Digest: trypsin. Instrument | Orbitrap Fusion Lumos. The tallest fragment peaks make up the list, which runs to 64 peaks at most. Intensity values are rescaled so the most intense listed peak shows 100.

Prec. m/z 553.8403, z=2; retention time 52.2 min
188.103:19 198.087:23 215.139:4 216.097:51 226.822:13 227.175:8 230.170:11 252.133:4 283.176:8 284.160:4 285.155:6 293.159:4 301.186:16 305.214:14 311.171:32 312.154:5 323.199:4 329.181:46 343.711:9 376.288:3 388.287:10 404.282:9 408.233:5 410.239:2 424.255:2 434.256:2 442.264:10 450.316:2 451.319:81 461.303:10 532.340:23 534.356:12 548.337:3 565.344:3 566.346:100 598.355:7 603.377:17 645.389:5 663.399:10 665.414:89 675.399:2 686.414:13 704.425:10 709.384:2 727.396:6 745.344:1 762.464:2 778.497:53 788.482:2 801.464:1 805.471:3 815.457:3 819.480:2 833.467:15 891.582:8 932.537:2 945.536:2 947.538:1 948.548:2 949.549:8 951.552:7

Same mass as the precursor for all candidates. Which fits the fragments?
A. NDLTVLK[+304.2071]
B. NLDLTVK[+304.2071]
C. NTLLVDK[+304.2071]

NTLLVDK[+304.2071], candidate C. Matched b and y ions: 1 for A, 1 for B and 8 for C.

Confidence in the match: 98%
Matched peaks: 451.319 is y1; 566.346 is y2; 665.414 is y3; 778.497 is y4; 891.582 is y5; 216.097 is b2; 329.181 is b3; 442.264 is b4; 548.337 is y2-H2O; 198.087 is b2-H2O; 311.171 is b3-H2O; 312.154 is b3-NH3; 424.255 is b4-H2O; 188.103 is a2; 301.186 is a3; 215.139 is TL internal; 227.175 is LL internal; 305.214 is tag ion